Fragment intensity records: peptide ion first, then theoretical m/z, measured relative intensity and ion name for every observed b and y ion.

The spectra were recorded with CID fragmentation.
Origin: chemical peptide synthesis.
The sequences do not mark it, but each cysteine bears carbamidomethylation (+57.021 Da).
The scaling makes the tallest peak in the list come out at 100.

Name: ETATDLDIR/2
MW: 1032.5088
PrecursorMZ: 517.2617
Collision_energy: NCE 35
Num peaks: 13
175.12 18 y1
231.10 4 b2
288.20 85 y2
302.13 3 b3
366.70 19 y6++
402.22 17 y7++
403.18 100 b4
452.74 1 y8++
631.29 84 b6
732.39 35 y6
746.32 15 b7
803.43 22 y7
859.40 1 b8

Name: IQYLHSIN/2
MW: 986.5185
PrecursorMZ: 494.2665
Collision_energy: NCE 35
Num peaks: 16
242.15 39 b2
246.14 1 y2
333.18 2 y3
371.70 4 b6++
373.70 2 y6++
405.21 14 b3
428.24 24 b7++
437.72 18 y7++
470.24 10 y4
518.30 3 b4
583.32 10 y5
655.36 7 b5
742.39 4 b6
746.38 100 y6
855.47 55 b7
874.44 6 y7

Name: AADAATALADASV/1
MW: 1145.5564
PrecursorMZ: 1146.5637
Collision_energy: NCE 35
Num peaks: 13
400.18 1 b5
572.27 9 b7
575.30 2 y6
646.34 3 y7
685.35 24 b8
747.39 2 y8
756.39 29 b9
818.43 1 y9
871.42 36 b10
889.46 1 y10
942.45 78 b11
1004.49 2 y11
1029.48 100 b12

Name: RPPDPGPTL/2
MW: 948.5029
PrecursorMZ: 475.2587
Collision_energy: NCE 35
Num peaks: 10
254.16 2 b2
330.20 6 y3
359.19 6 b7++
387.22 5 y4
409.71 26 b8++
466.24 100 b4
484.28 32 y5
620.32 7 b6
696.36 1 y7
818.42 5 b8

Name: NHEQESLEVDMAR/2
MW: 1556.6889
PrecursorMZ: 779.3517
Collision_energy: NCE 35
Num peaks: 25
252.11 26 b2
363.15 10 b6++
377.20 39 y3
381.15 26 b3
492.22 48 y4
509.21 13 b4
591.29 32 y5
638.25 31 b5
653.80 2 y11++
656.78 5 b11++
692.30 3 b12++
720.33 37 y6
722.33 73 y12++
725.28 13 b6
833.42 23 y7
838.37 10 b7
920.45 74 y8
967.41 19 b8
1049.49 68 y9
1066.48 18 b9
1177.55 76 y10
1181.51 31 b10
1306.59 100 y11
1312.55 5 b11
1383.58 8 b12

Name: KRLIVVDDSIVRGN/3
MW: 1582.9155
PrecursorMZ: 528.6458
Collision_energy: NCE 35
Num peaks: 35
190.08 2 y2
199.65 4 b3++
256.19 5 b4++
279.67 4 y5++
285.20 3 b2
305.72 6 b5++
323.19 3 y6++
346.18 18 y3
355.26 24 b6++
380.70 2 y7++
398.29 12 b3
412.77 68 b7++
438.21 3 y8++
445.25 84 y4
470.28 62 b8++
487.75 3 y9++
511.37 100 b4
513.80 37 b9++
558.34 25 y5
570.34 34 b10++
593.82 5 y11++
610.44 20 b5
619.88 11 b11++
645.37 27 y6
650.37 4 y12++
697.93 11 b12++
709.51 16 b6
726.44 25 b13++
728.42 9 y13++
760.39 21 y7
824.54 9 b7
875.42 19 y8
939.56 4 b8
974.49 4 y9
1026.59 3 b9

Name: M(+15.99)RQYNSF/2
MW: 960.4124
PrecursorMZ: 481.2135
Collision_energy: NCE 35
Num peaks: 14
166.09 27 y1
253.12 42 y2
304.14 6 b2
355.16 10 b5++
367.16 13 y3
398.67 100 b6++
407.70 2 y6++
432.20 10 b3
530.22 5 y4
595.27 23 b4
658.28 6 y5
709.31 65 b5
796.34 53 b6
814.38 2 y6